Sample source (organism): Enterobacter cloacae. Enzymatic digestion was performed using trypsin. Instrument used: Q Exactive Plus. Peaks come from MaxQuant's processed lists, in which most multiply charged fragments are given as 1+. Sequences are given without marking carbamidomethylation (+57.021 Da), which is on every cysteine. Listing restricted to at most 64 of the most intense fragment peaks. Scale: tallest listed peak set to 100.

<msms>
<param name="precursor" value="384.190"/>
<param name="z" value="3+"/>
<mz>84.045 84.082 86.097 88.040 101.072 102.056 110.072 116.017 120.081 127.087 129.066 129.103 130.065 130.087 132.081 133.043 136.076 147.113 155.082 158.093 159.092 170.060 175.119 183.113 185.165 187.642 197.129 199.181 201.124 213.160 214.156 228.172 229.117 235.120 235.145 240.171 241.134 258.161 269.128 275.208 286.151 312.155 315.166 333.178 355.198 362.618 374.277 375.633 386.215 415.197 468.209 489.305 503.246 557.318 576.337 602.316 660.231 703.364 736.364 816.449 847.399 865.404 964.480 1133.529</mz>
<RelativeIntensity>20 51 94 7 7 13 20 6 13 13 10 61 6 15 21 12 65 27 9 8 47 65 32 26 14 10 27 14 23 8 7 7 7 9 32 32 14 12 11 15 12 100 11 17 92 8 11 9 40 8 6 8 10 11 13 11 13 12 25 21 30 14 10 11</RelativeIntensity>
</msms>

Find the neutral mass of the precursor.
The value is 1149.548 Da, the product of (m/z − 1.00728) and 3.

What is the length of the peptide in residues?
The peptide is 9 residues long.

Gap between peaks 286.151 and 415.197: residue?
The match is glutamate (E): gap 129.046, residue mass 129.043.

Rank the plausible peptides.
WVECSDVKK, confident, 99%

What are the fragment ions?
84.045 -> imm(E-H2O), 84.082 -> imm(K-NH3), 88.040 -> imm(D), 102.056 -> imm(E), 129.103 -> y1-H2O, 130.087 -> y1-NH3, 133.043 -> imm(C(cam)), 147.113 -> y1, 159.092 -> imm(W), 187.642 -> y3^2, 258.161 -> a2, 275.208 -> y2, 286.151 -> b2, 374.277 -> y3, 415.197 -> b3, 489.305 -> y4, 576.337 -> y5, 736.364 -> y6, 847.399 -> y7-H2O, 865.404 -> y7, 964.480 -> y8

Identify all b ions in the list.
b2 and b3.

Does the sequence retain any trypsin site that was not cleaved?
1, after K8.

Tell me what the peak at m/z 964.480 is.
The ion at m/z 964.480 is y8, corresponding to the last 8 residues (VECSDVKK), charge 1+.

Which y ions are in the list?
y1, y2, y3, y4, y5, y6, y7 and y8.